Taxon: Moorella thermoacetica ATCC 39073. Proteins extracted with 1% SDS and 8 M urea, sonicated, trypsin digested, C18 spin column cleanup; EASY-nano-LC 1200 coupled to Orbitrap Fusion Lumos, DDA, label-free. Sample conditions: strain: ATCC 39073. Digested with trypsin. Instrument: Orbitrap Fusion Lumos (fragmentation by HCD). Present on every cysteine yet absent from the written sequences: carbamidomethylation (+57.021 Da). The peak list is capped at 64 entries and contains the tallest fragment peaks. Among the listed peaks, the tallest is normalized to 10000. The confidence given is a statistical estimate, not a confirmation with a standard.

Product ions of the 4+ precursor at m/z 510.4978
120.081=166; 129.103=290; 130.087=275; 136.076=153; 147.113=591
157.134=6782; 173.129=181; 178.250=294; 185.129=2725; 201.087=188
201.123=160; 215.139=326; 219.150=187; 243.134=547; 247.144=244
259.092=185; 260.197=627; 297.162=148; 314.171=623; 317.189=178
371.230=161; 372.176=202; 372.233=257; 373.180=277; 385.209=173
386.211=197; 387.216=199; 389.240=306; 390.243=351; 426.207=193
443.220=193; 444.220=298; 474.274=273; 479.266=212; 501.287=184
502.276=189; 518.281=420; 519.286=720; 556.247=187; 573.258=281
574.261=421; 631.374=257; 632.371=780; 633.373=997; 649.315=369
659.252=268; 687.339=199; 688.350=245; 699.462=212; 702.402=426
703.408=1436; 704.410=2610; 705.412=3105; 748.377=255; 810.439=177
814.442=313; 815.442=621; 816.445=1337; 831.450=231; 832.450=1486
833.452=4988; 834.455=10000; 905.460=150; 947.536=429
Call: ISSAIYHADSM(+15.99)VVMSHFK
Assignment confidence: 90%
Also possible: -
Calculated mass: 2037.9652 Da
Precursor error: -1.5 ppm
Share of listed intensity explained: 6%
Observed mass: 2037.962 Da
Assignments:
147.113	y1 +K
518.281	y4 +SHF
649.315	y5 +M
748.377	y6 +V
201.123	b2 +IS
129.103	y1-H2O
130.087	y1-NH3
173.129	a2
120.081	immonium F
136.076	immonium Y